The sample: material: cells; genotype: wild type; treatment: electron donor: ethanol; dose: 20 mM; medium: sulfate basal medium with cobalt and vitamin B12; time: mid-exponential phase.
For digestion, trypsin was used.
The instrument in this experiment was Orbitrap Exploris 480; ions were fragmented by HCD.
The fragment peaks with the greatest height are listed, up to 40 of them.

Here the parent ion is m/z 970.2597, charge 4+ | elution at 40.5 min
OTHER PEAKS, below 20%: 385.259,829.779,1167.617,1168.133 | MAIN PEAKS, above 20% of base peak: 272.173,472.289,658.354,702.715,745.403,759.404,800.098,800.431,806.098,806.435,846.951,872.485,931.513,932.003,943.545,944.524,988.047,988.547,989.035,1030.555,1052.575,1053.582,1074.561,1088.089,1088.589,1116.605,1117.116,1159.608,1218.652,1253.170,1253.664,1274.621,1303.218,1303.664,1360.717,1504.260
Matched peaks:
- y2 +PR, 272.173
- y3 +L, 385.259
- y4 +S, 472.289
- y6 +GE, 658.354
- y7 +T, 759.404
- y8 +L, 872.485
- y10 +SA, 1030.555
- y11 +E, 1159.608
- y12 +D, 1274.621
- b18(2+), 931.513
- b19(2+) +I, 988.047
- b20(2+) +E, 1052.575
- b21(2+) +A, 1088.089
- b22(2+) +G, 1116.605
- b25(2+) +TTA, 1253.170
- b19(2+) M+1, 988.547
- b21(2+) M+1, 1088.589
- b22(2+) M+1, 1117.116
- b25(2+) M+1, 1253.664
Rank 1: AGDVVMVRPGERIPVDAVIEAGTTAVDESALTGESLPR
Confidence: 0.90
Modifications: none
Calculated mass: 3876.9891 Da
Bond coverage: 15 of 37
Observed mass: 3877.010 Da